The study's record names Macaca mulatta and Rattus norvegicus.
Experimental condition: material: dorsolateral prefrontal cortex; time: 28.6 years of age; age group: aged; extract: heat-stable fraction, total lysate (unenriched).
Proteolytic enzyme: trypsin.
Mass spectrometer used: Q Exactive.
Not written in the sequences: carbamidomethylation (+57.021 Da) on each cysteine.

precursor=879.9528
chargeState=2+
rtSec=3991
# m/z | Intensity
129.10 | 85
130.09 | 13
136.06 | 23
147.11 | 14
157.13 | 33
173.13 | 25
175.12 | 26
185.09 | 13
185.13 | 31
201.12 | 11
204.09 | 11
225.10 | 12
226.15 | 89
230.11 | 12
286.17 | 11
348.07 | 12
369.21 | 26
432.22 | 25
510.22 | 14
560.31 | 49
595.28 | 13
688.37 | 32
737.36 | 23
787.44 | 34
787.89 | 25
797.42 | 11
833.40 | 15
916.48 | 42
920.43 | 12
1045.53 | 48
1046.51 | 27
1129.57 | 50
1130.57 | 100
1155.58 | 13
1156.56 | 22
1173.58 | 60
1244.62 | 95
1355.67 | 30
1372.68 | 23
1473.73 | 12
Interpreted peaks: 157.13 [a(2)]; 175.12 [y(1)]; 185.13 [b(2)]; 230.11 [TQ internal]; 286.17 [b(3)]; 369.21 [b(4)-H2O]; 432.22 [y(3)]; 560.31 [y(4)]; 688.37 [y(5)]; 737.36 [y(12)^2]; 787.44 [y(6)]; 787.89 [y(13)^2]; 916.48 [y(7)]; 1045.53 [y(8)]; 1155.58 [y(9)-H2O]; 1156.56 [y(9)-NH3]; 1173.58 [y(9)]; 1244.62 [y(10)]; 1355.67 [y(11)-NH3]; 1372.68 [y(11)]; 1473.73 [y(12)]
Top candidate: AITTQAQEEVQKQER
ID confidence: very strong
Modifications: none
Elemental formula: C72H123N23O28
Error: +0.1 ppm
Explained intensity: 55%
Bond coverage: 12 of 14
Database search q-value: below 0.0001
Protein match: A-kinase anchoring protein 12 (AKAP12, F7FKM0)
Species: Macaca mulatta
Neutral mass: 1757.891 Da
Order not fixed by the main ion series: A1-I2, Q13-E14